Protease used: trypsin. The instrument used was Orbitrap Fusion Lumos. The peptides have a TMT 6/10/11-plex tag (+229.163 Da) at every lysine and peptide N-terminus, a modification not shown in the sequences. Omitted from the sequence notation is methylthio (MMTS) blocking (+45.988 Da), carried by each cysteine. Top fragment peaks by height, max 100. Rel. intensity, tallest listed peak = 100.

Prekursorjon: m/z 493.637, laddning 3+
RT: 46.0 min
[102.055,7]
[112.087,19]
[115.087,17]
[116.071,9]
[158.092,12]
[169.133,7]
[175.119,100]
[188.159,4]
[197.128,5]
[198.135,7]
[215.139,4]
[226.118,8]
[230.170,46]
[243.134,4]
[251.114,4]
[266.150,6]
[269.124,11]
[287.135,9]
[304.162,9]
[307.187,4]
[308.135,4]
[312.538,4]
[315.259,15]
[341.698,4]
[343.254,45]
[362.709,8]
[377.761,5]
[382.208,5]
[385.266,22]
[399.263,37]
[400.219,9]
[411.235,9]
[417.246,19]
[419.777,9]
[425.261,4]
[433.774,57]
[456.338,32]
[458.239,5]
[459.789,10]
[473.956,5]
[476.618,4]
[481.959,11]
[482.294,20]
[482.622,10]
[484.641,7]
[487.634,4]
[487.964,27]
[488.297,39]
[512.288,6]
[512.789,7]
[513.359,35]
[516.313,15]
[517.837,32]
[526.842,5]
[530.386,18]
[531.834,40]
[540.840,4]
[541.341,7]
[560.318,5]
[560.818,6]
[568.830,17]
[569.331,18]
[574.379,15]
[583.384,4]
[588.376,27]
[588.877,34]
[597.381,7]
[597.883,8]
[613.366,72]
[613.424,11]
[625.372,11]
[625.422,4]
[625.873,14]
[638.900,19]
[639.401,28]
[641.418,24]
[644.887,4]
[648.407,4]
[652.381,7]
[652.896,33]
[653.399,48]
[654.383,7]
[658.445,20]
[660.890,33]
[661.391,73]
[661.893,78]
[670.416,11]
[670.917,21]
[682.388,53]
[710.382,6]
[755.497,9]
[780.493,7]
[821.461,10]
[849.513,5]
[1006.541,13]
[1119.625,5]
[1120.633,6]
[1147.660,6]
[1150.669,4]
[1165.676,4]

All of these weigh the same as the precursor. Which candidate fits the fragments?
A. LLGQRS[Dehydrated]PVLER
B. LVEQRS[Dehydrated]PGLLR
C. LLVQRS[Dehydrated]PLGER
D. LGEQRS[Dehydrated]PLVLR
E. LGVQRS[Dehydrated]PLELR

The answer is A. b and y ions that find a matching peak: 19 for A, 5 for B, 8 for C, 4 for D and 6 for E.

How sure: 0.90
Labelled peaks: 175.119 is y1 | 304.162 is y2 | 417.246 is y3 | 516.313 is y4 | 613.366 is y5 | 307.187 is y5(2+) | 682.388 is y6 | 341.698 is y6(2+) | 512.288 is y9(2+) | 568.830 is y10(2+) | 343.254 is b1 | 456.338 is b2 | 513.359 is b3 | 641.418 is b4 | 399.263 is b5(2+) | 433.774 is b6(2+) | 531.834 is b8(2+) | 588.376 is b9(2+) | 652.896 is b10(2+) | 158.092 is y1-NH3 | 287.135 is y2-NH3 | 400.219 is y3-NH3 | 821.461 is y7-NH3 | 411.235 is y7-NH3(2+) | 1006.541 is y9-NH3 | 1119.625 is y10-NH3 | 560.318 is y10-NH3(2+) | 780.493 is b5-NH3 | 849.513 is b6-NH3 | 425.261 is b6-NH3(2+) | 315.259 is a1 | 613.424 is a4 | 487.634 is p-H2O(3+) | 487.964 is p-NH3(3+) | 169.133 is int(PV-CO) | 197.128 is int(PV) | 215.139 is int(LE-CO) | 243.134 is int(LE) | 266.150 is int(S[Dehydrated]PV) | 102.055 is E immonium | 112.087 is R-NH3 immonium | 230.170 is cleaved tag | 488.297 is p-NH3(3+) iso1 | 512.789 is y9(2+) iso1 | 560.818 is y10-NH3(2+) iso1 | 569.331 is y10(2+) iso1 | 588.877 is b9(2+) iso1 | 653.399 is b10(2+) iso1 | 1120.633 is y10-NH3 iso1